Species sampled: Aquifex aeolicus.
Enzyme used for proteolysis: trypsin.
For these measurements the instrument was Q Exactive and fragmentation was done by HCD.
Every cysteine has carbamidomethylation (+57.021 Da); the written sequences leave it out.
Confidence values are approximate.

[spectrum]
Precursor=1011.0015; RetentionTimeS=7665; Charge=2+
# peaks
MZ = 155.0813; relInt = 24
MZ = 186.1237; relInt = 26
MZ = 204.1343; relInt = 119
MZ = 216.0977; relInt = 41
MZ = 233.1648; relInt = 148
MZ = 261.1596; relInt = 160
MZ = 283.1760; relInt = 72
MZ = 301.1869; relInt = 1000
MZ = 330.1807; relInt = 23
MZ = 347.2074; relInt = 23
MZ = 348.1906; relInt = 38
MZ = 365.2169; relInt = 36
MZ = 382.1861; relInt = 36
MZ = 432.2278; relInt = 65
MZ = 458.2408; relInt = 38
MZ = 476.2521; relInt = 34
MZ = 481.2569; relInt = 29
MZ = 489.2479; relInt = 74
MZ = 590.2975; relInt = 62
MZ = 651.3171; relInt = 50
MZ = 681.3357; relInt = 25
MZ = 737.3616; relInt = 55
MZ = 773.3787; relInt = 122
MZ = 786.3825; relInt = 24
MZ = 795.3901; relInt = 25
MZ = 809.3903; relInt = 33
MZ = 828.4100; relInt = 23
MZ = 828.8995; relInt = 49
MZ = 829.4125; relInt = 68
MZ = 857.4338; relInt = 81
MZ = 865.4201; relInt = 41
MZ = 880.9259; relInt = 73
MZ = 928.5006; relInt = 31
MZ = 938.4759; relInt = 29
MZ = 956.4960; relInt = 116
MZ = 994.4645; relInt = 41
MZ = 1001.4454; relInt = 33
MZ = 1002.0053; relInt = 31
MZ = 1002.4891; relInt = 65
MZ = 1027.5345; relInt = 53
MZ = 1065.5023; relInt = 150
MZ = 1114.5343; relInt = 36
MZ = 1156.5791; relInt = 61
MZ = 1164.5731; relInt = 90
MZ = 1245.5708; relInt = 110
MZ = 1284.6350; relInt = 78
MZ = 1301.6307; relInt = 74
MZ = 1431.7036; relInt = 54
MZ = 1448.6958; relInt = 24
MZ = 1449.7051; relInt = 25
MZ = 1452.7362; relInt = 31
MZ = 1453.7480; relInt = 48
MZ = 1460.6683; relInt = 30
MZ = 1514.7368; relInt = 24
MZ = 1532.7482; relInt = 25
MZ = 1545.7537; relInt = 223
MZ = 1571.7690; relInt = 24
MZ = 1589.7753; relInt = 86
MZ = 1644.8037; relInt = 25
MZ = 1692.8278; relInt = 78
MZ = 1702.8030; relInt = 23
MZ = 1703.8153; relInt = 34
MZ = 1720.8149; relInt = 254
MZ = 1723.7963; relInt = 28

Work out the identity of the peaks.
internal PG 155.0813
y2-18 186.1237
y2 204.1343
internal SQ 216.0977
a2 233.1648
b2 261.1596
y3-18 283.1760
y3 301.1869
b3-18 330.1807
b3 348.1906
internal PFH 382.1861
y4 432.2278
b4-18 458.2408
b4 476.2521
internal PFHV 481.2569
y5 489.2479
y6 590.2975
y12^2 651.3171
internal PFHVAE 681.3357
y7 737.3616
y14^2 773.3787
b14-18^2 786.3825
b14^2 795.3901
y15-18^2 828.4100
y15-17^2 828.8995
b7 857.4338
y8 865.4201
y16^2 880.9259
a8 928.5006
b8 956.4960
y9 994.4645
p-17^2 1002.4891
b9 1027.5345
y10 1065.5023
b10 1156.5791
y11 1164.5731
b11 1284.6350
y12 1301.6307
b12 1431.7036
y13 1448.6958
y13 13C 1449.7051
b13-18 1514.7368
b13 1532.7482
y14 1545.7537
b14-18 1571.7690
b14 1589.7753
a15 1692.8278
b15-18 1702.8030
b15-18 13C 1703.8153
b15 1720.8149

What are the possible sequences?
FLSQPFHVAEQFTGMPGK
P(correct): 99%

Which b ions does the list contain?
b2, b3, b4, b7, b8, b9, b10, b11, b12, b13, b14 and b15.

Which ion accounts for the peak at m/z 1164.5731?
The signal at m/z 1164.5731 corresponds to y11, namely the last 11 residues (VAEQFTGMPGK), charge 1+.

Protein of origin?
ATP synthase subunit beta (atpD, O67828), residues 414 to 431.